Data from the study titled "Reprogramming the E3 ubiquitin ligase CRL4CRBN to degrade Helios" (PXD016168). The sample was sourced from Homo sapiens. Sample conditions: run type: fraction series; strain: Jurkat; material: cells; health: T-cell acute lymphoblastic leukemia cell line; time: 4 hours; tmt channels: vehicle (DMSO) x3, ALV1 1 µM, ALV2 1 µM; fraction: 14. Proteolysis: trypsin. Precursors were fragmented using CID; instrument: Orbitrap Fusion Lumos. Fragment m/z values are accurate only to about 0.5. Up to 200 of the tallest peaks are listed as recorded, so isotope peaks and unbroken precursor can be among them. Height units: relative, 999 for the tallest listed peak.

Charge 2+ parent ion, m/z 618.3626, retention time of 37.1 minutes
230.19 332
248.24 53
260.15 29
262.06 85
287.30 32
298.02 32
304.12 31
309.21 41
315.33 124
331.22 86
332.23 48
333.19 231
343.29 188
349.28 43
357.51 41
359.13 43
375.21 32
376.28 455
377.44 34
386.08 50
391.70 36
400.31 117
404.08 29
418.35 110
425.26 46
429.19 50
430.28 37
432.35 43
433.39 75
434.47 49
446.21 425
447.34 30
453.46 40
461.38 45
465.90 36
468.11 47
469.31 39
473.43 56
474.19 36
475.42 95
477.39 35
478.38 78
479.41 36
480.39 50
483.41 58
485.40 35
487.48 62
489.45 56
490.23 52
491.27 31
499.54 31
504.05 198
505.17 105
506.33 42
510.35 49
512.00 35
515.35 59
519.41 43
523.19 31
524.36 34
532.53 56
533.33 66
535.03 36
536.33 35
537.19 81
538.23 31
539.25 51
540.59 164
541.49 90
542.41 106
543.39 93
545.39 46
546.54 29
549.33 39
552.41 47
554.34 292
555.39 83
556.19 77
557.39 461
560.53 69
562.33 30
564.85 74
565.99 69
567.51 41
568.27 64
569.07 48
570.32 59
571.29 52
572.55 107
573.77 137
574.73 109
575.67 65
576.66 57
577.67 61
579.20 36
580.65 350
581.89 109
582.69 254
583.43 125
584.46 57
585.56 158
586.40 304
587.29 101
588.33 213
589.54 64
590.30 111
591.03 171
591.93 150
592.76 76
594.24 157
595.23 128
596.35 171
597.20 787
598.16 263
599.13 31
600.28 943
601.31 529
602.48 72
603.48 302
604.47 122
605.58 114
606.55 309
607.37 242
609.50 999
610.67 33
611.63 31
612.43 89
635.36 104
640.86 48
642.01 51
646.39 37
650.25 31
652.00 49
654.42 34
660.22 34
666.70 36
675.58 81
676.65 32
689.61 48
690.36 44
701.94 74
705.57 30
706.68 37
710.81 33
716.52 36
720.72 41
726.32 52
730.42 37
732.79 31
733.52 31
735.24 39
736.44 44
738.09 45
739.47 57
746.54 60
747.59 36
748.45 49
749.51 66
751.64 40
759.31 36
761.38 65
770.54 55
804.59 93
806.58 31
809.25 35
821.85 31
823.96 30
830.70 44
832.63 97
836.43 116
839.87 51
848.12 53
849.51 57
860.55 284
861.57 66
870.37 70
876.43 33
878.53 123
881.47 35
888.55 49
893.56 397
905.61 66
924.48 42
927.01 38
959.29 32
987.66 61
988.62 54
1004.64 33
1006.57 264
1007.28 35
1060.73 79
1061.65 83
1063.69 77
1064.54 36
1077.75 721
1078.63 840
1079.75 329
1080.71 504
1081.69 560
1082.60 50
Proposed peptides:
1. [+229.1629]-IGSNC[+57.0215]VK[+229.1629] | 0.99
Modifications: a TMT 6/10/11-plex tag on the N-terminus, carbamidomethylation on C5 and a TMT 6/10/11-plex tag on K7; Share of listed intensity explained: 14%; Bond coverage: 5 of 6; From protein: Codanin-1 (CDAN1, Q8IWY9); Protein positions: 873-879; Protein's organism: Homo sapiens; Observed mass: 1234.711 Da; Residues the ladder does not order: S3-N4
Fragment assignments: y1 (376.28), y2 (475.42), y3 (635.36), y5 (836.43), y6 (893.56), b1 (343.29), b2 (400.31), b5 (761.38), b6 (860.55), b4-18 (583.43), a1 (315.33), parent-18^2+ (609.50), y1 iso1 (377.44), b6 iso1 (861.57)